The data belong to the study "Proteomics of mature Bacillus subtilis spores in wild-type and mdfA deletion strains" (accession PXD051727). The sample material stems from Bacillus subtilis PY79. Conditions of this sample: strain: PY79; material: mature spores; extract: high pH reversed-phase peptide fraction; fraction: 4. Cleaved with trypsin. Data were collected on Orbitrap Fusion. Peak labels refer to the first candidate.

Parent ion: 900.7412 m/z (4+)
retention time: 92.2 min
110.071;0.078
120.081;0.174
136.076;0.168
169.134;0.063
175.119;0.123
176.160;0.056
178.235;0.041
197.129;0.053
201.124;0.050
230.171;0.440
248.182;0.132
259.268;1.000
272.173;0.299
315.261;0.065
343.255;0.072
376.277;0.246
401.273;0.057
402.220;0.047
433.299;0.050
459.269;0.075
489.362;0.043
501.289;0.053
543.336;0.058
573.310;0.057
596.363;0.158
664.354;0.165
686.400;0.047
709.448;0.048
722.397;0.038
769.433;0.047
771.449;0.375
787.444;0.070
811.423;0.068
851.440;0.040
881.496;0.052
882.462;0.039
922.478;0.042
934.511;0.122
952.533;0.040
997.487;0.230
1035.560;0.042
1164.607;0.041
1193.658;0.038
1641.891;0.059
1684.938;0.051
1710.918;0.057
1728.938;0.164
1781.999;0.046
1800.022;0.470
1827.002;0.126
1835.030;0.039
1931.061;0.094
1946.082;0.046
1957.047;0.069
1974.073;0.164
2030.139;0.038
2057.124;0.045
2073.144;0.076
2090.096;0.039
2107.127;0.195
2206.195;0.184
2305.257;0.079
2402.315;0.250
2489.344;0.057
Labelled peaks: y1 175.119; y4 459.269; y17 1835.030; y22(3+) 769.433; b2 402.220; b3 501.289; b4 664.354; b5 811.423; b6 882.462; b7 997.487; y23-NH3(2+) 1193.658; immonium F 120.081; immonium Y 136.076; whole tag 230.171
Best match: (+229.16)-GDVYFADLSPVVGSEQGGVRPVLVIQNDIGNR
ID confidence: 0.90
Modified residues: a TMT 6/10/11-plex tag on the N-terminus; Formula: C156[13C]4H256N43[15N]O50; Error: +11.4 ppm; Backbone bonds with an ion: 10 of 31; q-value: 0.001; Source protein: Endoribonuclease EndoA (ndoA, P96622); Protein's organism: Bacillus subtilis; Precursor neutral mass: 3598.936 Da